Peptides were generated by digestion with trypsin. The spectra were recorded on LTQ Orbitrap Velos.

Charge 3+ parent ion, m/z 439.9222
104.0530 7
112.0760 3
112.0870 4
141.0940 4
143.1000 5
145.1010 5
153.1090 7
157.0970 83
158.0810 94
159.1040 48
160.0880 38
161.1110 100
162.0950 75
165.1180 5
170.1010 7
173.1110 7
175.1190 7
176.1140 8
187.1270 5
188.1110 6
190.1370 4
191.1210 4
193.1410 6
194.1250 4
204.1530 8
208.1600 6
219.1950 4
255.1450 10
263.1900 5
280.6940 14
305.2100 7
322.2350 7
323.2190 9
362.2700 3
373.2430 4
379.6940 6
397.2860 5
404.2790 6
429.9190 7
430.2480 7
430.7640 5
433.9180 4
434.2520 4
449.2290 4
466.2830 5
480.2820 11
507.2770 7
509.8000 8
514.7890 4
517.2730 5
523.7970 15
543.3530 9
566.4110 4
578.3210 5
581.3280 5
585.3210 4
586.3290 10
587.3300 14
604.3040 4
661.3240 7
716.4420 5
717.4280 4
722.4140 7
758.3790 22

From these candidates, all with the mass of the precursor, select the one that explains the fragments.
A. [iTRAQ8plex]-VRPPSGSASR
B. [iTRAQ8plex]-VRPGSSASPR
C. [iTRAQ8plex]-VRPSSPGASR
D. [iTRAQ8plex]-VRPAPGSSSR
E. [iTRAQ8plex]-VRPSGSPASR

[iTRAQ8plex]-VRPGSSASPR, candidate B.

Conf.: 99%
Interpreted peaks: {"immonium R-NH3": 112.09, "y1": 175.12, "y2-NH3": 255.15, "b2^2": 280.69, "cleaved tag": 305.21, "y8^2": 379.69, "b1": 404.28, "parent-H2O^3": 433.92, "parent-NH3^3": 434.25, "y9-NH3^2": 449.23, "b7^2": 480.28, "b8-H2O^2": 514.79, "y5": 517.27, "b8^2": 523.80, "b2-NH3": 543.35, "y6": 604.30, "y7": 661.32, "y8": 758.38}